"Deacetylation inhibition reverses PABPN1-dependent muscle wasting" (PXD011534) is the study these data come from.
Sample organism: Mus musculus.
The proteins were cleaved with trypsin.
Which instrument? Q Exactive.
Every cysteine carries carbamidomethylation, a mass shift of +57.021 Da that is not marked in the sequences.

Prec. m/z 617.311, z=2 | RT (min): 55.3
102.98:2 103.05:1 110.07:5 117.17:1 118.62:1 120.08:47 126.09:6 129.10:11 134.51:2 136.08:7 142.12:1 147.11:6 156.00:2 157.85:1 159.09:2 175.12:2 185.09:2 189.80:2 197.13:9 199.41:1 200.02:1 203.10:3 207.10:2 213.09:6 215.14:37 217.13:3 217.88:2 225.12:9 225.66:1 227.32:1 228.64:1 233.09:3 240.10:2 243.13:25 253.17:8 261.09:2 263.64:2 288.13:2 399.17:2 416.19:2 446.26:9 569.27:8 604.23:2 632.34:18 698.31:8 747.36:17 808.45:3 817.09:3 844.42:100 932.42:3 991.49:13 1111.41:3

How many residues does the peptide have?
Number of residues: 9.

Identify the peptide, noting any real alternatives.
ELFPDWK(ac)EK (very high, 99%)

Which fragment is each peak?
mz,ion
844.42,y6
120.08,Imm-F
215.14,a2
243.13,b2
632.34,y4
747.36,y5
991.49,y7
129.10,y1-H2O
446.26,y3
225.12,b2-H2O
698.31,int. PDWK(ac)E
569.27,int. PDWK(ac)
147.11,y1
213.09,int. PD
126.09,Imm-K(ac)-NH3
159.09,Imm-W
399.17,int. PDW
185.09,int. PD-CO

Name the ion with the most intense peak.
Peak at m/z 844.42, assigned y6: the last 6 residues (PDWKEK), charge 1+.